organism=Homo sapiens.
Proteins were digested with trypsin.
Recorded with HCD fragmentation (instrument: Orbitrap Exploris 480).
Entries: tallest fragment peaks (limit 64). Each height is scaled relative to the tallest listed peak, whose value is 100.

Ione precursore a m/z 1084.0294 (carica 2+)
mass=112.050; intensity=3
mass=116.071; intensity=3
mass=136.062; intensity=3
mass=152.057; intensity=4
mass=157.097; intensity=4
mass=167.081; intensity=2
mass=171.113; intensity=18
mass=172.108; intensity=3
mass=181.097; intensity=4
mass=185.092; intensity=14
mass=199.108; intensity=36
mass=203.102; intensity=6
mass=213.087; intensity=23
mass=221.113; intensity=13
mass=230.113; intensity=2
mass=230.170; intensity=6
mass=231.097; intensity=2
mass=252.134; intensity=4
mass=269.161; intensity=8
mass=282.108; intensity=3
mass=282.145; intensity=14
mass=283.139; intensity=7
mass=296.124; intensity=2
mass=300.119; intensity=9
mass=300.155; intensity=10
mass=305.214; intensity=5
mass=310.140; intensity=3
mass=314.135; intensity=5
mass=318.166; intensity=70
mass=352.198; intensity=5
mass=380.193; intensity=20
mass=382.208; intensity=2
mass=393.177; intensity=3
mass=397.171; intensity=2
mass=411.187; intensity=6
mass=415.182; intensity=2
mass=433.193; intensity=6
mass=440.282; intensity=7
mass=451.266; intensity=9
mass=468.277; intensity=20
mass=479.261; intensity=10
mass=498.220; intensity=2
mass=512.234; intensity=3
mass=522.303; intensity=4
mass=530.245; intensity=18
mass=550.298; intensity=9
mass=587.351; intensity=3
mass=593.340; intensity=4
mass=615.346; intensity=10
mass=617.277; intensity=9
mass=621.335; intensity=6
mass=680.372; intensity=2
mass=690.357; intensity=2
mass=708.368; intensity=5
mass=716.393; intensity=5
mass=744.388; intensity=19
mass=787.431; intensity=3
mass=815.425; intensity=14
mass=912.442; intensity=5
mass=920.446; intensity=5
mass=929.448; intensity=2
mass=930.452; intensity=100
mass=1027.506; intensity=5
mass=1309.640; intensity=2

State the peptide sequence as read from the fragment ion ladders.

The precursor sits at m/z 1084.0294 with charge 2+, so the neutral mass is 2166.044 Da.

y ladder, read from the C-terminal end, beginning with water plus a proton (19.018):
y2 221.113: +202.095 = a gap, perhaps A + M, or T + T
y3 318.166: +97.053 = P
y4 433.193: +115.027 = D
y5 530.245: +97.052 = P
y6 617.277: +87.032 = S
What remains between the final y ion and the whole peptide (MH+)? 1549.77 = a stretch of undetermined residues

Starting from a proton (1.007), the b series reads from the N-terminus:
b1 468.277: +467.270 = Y with the terminal +304.21
b2 615.346: +147.069 = F
b3 744.388: +129.042 = E
b4 815.425: +71.037 = A
b5 930.452: +115.027 = D
b6 1027.506: +97.054 = P
b? 1309.640: +282.134 = a stretch of undetermined residues

Joining the ladders at b 1309.640 and y 617.277: 241.14 = a gap, perhaps L/I + Q

That gives [+304.2071]-YFEADP[gap 282.134][gap 241.14]SPDP[gap 202.095]; these steps do not settle the rest.

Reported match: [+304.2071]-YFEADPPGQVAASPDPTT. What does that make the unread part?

PGQ accounts for the 282.134 gap (calc. 282.133).
VAA accounts for the 241.14 gap (calc. 241.143).
TT accounts for the 202.095 gap (calc. 202.095).
Total: 2166.044 Da calculated, 2166.044 Da from the precursor.

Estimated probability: 99%
Marked peaks: 221.113: y2 +TT | 318.166: y3 +P | 433.193: y4 +D | 530.245: y5 +P | 617.277: y6 +S | 468.277: b1 +[+304.2071]-Y | 615.346: b2 +F | 744.388: b3 +E | 815.425: b4 +A | 930.452: b5 +D | 1027.506: b6 +P | 1309.640: b9 +PGQ | 203.102: y2-H2O | 300.155: y3-H2O | 415.182: y4-H2O | 512.234: y5-H2O | 912.442: b5-H2O | 440.282: a1 | 587.351: a2 | 716.393: a3 | 787.431: a4 | 157.097: int(SP-CO) | 167.081: int(SP-H2O) | 171.113: int(VA) | 181.097: int(PT-H2O) | 185.092: int(SP) | 199.108: int(PT) | 213.087: int(DP) | 230.113: int(AAS) | 252.134: int(PPG) | 282.108: int(SPD-H2O) | 283.139: int(PGQ) | 296.124: int(DPT-H2O) | 300.119: int(SPD) | 310.140: int(DPP) | 314.135: int(DPT) | 380.193: int(PPGQ) | 382.208: int(PGQV) | 397.171: int(SPDP) | 411.187: int(PDPT) | 479.261: int(PPGQV) | 550.298: int(PPGQVA) | 305.214: cleaved tag